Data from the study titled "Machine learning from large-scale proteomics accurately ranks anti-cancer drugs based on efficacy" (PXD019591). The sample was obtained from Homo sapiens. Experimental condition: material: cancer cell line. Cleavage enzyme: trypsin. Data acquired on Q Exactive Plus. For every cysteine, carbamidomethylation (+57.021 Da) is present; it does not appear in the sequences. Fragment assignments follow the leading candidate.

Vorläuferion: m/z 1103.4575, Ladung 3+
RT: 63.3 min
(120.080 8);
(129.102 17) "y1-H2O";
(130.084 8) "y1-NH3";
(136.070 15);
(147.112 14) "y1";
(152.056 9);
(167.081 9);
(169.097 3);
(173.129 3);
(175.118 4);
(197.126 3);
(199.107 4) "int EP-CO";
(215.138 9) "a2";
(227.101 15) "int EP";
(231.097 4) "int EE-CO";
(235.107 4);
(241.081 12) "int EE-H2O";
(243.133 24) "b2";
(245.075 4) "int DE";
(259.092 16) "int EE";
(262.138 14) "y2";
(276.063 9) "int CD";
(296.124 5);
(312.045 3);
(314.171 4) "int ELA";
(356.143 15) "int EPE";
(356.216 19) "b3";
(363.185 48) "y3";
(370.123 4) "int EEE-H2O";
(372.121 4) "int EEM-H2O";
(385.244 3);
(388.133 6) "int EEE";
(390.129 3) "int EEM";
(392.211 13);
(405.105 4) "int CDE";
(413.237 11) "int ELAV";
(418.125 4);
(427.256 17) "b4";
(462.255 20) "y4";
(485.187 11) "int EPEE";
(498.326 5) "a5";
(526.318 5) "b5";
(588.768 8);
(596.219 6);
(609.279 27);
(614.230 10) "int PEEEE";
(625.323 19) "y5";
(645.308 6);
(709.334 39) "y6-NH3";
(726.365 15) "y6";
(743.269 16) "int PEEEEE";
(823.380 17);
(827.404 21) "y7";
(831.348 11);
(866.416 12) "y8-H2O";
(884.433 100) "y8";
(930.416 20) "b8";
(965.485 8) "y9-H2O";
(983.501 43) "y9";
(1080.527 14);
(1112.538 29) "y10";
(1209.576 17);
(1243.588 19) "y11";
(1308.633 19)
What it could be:
  LELAVCDEPS(+79.97)EPEEEEEMEVGTTYVTDK (high)
Modifications: phosphorylation on S10; Precursor mass error: -1.6 ppm; Share of listed intensity explained: 77%; Backbone bonds with an ion: 16 of 27; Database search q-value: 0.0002; Protein's organism: Homo sapiens; Neutral mass: 3307.351 Da; Order not fixed by the main ion series: L1-E2, C6-E8, P9-E17